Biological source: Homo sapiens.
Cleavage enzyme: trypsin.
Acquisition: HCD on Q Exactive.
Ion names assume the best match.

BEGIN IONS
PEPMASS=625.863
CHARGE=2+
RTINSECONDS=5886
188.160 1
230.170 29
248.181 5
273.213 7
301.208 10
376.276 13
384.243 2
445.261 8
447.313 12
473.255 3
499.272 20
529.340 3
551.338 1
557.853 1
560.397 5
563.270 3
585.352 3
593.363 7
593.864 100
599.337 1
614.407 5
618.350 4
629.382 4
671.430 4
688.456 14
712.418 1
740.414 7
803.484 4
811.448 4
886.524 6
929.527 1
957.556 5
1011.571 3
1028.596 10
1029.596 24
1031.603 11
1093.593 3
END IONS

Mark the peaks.
whole tag at 230.170; a1 at 273.213; b1 at 301.208; y1 at 376.276; b2-CH4SO at 384.243; y2 at 447.313; b3-CH4SO at 499.272; y3 at 560.397; b3 at 563.270; parent-CH4SO(2+) at 593.864; y4-NH3 at 671.430; y4 at 688.456; b5-CH4SO at 740.414; y5 at 803.484; b6-CH4SO at 811.448; y6-CH4SO at 886.524

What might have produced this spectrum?
(tmt)-AM(ox)DQLAK(tmt) [confident]

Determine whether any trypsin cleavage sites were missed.
Zero missed sites.